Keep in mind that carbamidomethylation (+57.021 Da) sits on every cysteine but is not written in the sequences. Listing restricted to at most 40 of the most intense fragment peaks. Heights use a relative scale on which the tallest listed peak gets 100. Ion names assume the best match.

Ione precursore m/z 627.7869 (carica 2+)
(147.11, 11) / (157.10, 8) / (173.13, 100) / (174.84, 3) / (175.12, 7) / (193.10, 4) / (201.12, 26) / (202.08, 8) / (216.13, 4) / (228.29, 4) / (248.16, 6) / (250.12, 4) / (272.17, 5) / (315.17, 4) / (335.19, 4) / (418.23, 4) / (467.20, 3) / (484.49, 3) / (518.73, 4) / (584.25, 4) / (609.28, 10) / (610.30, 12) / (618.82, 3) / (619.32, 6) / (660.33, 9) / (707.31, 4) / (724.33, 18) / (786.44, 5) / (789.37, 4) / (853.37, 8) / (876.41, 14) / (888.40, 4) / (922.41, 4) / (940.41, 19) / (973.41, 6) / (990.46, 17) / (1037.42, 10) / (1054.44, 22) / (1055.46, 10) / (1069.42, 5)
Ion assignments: 147.11: y1 +K, 248.16: y2 +T, 335.19: y3 +S, 610.30: y5 +QM[Oxidation], 724.33: y6 +N, 853.37: y7 +E, 940.41: y8 +S, 1054.44: y9 +N, 201.12: b2 +SL, 315.17: b3 +N, 660.33: y6-CH4SO, 707.31: y6-NH3, 789.37: y7-CH4SO, 876.41: y8-CH4SO, 922.41: y8-H2O, 990.46: y9-CH4SO, 1037.42: y9-NH3, 518.73: y9-H2O++, 173.13: a2, 202.08: NS internal
Hits:
* SLNSENQM[Oxidation]STK, near certain
Mods: oxidation on M8
Bond coverage: 8 of 10
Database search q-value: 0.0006
Protein match: Uncharacterized protein (A0A8R2R8H9)
Organism: Bombyx mori
Observed mass: 1253.559 Da
Order not shown by the fragments: S1-L2, Q7-M8

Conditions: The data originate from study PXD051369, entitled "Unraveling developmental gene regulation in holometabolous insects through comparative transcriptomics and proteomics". Sample origin: Bombyx mori. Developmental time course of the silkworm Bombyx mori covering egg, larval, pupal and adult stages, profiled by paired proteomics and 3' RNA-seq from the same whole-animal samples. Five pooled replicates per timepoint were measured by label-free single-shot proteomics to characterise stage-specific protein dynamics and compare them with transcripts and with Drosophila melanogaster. The sample was digested using trypsin. Fragmentation was carried out by HCD, with Orbitrap Exploris 480 as the instrument.